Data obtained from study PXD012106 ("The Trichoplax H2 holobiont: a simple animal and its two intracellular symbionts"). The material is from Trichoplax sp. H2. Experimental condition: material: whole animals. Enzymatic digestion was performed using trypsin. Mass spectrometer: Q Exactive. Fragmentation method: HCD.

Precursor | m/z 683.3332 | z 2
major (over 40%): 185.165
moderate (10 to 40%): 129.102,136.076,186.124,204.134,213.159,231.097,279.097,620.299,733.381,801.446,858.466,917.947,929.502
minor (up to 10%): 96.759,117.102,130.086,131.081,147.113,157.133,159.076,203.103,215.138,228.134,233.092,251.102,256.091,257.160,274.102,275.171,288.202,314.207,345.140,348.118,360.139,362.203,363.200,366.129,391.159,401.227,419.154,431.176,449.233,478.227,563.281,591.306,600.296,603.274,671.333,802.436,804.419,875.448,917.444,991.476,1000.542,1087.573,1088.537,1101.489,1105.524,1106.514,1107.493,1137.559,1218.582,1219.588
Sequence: YDSAAGPIIDSTR
Confidence: almost certain
Other possibilities: n/a
PTMs: none; Chemical formula: C58H92N16O22; Share of listed intensity explained: 30%; Backbone bonds with an ion: 8 of 12; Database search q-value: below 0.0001; Protein: LEM-like domain-containing protein (TRIADDRAFT_52400, B3RIA0); Measured neutral mass: 1364.652 Da; Order taken from the database: Y1-D2, P7-I8, S11-R13
Identified fragments: immonium Y at 136.076, a2 at 251.102, internal DSA-H2O at 256.091, internal DSA at 274.102, b2 at 279.097, internal DSAA at 345.140, b3-H2O at 348.118, y3 at 363.200, b3 at 366.129, y7++ at 401.227, b4-H2O at 419.154, y4 at 478.227, y5 at 591.306, y7 at 801.446, y8 at 858.466, y9 at 929.502, y10 at 1000.542, y11 at 1087.573